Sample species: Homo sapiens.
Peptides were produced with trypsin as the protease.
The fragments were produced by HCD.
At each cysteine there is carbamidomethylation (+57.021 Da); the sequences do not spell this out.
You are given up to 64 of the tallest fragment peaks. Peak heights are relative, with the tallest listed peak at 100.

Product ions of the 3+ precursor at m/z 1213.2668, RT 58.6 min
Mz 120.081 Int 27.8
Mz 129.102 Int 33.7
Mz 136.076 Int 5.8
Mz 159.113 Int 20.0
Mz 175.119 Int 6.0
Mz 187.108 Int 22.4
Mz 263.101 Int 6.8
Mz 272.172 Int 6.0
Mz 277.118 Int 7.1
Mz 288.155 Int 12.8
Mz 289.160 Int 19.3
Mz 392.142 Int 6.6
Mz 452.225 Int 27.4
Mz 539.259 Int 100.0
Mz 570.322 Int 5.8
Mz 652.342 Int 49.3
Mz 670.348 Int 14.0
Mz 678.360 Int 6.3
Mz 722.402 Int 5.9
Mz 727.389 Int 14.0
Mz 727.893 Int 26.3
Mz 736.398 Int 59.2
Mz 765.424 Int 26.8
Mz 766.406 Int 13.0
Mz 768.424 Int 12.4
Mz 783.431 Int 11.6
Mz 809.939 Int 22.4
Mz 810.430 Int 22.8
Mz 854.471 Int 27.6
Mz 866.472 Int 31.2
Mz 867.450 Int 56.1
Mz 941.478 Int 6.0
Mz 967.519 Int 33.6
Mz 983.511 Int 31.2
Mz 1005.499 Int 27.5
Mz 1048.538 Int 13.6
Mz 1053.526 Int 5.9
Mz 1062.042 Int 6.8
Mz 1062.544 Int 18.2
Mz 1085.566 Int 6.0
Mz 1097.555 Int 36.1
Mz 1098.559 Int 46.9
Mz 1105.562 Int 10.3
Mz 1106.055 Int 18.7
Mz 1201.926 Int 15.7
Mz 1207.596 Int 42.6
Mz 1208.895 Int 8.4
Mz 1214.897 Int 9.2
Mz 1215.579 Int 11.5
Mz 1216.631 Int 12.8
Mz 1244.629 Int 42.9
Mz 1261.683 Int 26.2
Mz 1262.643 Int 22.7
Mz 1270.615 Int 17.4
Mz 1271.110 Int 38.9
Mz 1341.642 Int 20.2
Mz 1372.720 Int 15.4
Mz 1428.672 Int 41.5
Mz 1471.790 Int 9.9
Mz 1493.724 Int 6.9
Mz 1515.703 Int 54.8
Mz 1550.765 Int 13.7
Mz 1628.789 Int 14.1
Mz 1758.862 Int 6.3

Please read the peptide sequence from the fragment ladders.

A neutral mass of 3636.779 Da follows from the precursor at m/z 1213.2668 with charge 3+.

The y ions, taken from the C-terminus, build up from water plus a proton (19.018):
y1 175.119: +156.101 = R
y2 289.160: +114.041 = N
y3 452.225: +163.065 = Y
y4 539.259: +87.034 = S
y5 652.342: +113.083 = L/I
y6 765.424: +113.082 = L/I
y7 866.472: +101.048 = T
y8 967.519: +101.047 = T
y9 1098.559: +131.040 = M
y11 1341.642: +243.083 = a gap, perhaps D + Q, or E + N, or G + W
y12 1428.672: +87.030 = S
y13 1515.703: +87.031 = S
y14 1628.789: +113.086 = L/I
From the final y ion to the whole peptide (MH+): 2009.00 = an unassigned stretch

b ions in order from the N-terminus, measured from a proton (1.007):
b2 187.108: +186.101 = a gap, perhaps S + V
b3 288.155: +101.047 = T
b? 670.348: +382.193 = an unassigned stretch
b? 783.431: +113.083 = L/I
b? 854.471: +71.040 = A
b? 983.511: +129.040 = E
b? 1097.555: +114.044 = N
b? 1244.629: +147.074 = F
b? 1372.720: +128.091 = K
b? 1471.790: +99.070 = V

Between the cleavages of b 1471.790 and y 1628.789, by the precursor mass: 538.21 = an unassigned stretch

What the steps support is [gap 186.101]T[gap 382.193]LAENFKV[gap 538.21]LSS[gap 243.083]MTTLLSYNR; they leave the rest open. Leu and Ile weigh the same, so both are written L.

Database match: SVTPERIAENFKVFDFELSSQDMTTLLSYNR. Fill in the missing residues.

186.101 = SV (calculated 186.100)
382.193 = PER (calculated 382.196)
538.21 = FDFE (calculated 538.206)
243.083 = QD (calculated 243.086)
Calculated mass 3636.777 Da; observed 3636.779 Da.

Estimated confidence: 0.99
Peak assignments: 539.259: y4; 736.398: b13++; 867.450: b15++; 1515.703: y13; 652.342: y5; 1098.559: y9; 1244.629: b11; 1207.596: precursor-NH3+++; 1428.672: y12; 1271.110: y21++; 1097.555: b10; 967.519: y8; 866.472: y7; 983.511: b9; 120.081: immonium F; 854.471: b8; 1005.499: b17++; 452.225: y3; 765.424: y6; 727.893: b13-NH3++; 187.108: b2; 809.939: b14++; 1341.642: y11; 159.113: a2; 289.160: y2; 1106.055: b19++ iso1; 1270.615: b22++; 1372.720: b12; 1628.789: y14; 670.348: b6; 727.389: b13-H2O++; 766.406: b7-NH3; 288.155: b3; 1216.631: a11; 783.431: b7; 1105.562: b19++; 1471.790: b13; 277.118: internal FE; 1493.724: b26++; 1062.042: b18++; 263.101: internal FD; 392.142: internal DFE; 175.119: y1; 1053.526: b18-NH3++; 136.076: immonium Y